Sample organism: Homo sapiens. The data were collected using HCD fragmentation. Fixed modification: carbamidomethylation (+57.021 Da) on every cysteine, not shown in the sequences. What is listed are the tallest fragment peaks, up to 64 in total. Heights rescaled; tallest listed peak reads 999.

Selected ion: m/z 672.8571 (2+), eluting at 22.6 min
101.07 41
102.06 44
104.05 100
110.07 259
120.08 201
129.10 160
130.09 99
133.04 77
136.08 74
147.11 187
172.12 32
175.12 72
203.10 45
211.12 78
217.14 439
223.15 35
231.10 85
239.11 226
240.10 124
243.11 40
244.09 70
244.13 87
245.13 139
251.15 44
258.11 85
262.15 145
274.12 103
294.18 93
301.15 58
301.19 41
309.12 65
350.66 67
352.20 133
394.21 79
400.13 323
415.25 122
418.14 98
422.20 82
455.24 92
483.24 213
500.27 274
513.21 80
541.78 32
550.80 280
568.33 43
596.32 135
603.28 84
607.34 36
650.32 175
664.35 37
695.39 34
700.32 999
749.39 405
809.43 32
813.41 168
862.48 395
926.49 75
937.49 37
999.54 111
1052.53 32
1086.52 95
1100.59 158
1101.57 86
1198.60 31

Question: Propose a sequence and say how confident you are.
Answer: MITHIVNQNFK - very strong

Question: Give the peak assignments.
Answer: 101.07: immonium Q | 104.05: immonium M | 110.07: immonium H | 120.08: immonium F | 129.10: y1-H2O | 130.09: y1-NH3 | 147.11: y1 | 211.12: TH-CO internal | 217.14: a2 | 223.15: HI-CO internal | 239.11: TH internal | 243.11: NQ internal | 245.13: b2 | 251.15: HI internal | 294.18: y2 | 352.20: ITH internal | 455.24: a4 | 483.24: b4 | 500.27: y8(2+) | 541.78: y9-H2O(2+) | 550.80: y9(2+) | 568.33: a5 | 596.32: b5 | 607.34: y10(2+) | 650.32: y5 | 664.35: parent-NH3(2+) | 695.39: b6 | 749.39: y6 | 809.43: b7 | 862.48: y7 | 937.49: b8 | 999.54: y8 | 1100.59: y9 | 1198.60: b10